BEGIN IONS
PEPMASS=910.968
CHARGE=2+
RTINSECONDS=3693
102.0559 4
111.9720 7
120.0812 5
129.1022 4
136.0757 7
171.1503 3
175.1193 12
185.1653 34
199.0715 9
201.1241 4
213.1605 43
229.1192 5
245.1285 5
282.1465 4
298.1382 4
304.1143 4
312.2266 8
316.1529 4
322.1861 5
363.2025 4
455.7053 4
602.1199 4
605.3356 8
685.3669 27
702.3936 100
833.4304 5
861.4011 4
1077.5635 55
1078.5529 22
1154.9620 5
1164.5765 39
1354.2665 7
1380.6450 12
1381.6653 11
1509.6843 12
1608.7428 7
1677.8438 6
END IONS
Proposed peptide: IVVESESPFMPPSVFR
Match confidence: 99%
Theoretical neutral mass: 1819.9179 Da
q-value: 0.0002
Precursor neutral mass: 1819.921 Da
Order not fixed by the main ion series: I1-V2, S5-E6, P8-F9, P12-V14
Matched peaks:
mz,ion
702.3936,y_6
1077.5635,y_9
213.1605,b_2
1164.5765,y_10
185.1653,a_2
685.3669,y_6-NH3
175.1193,y_1
1509.6843,y_13
1380.6450,y_12
605.3356,y_5
312.2266,b_3
1608.7428,y_14
322.1861,y_2
833.4304,y_7
229.1192,int VE
120.0812,Imm-F
245.1285,int PF
201.1241,int VE-CO
102.0559,Imm-E
304.1143,int SES

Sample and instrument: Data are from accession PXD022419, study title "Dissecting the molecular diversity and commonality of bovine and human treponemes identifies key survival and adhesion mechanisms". Sample conditions: organism: Treponema pedis; material: cell pellet. The enzyme used for digestion was trypsin. Spectra from Q Exactive.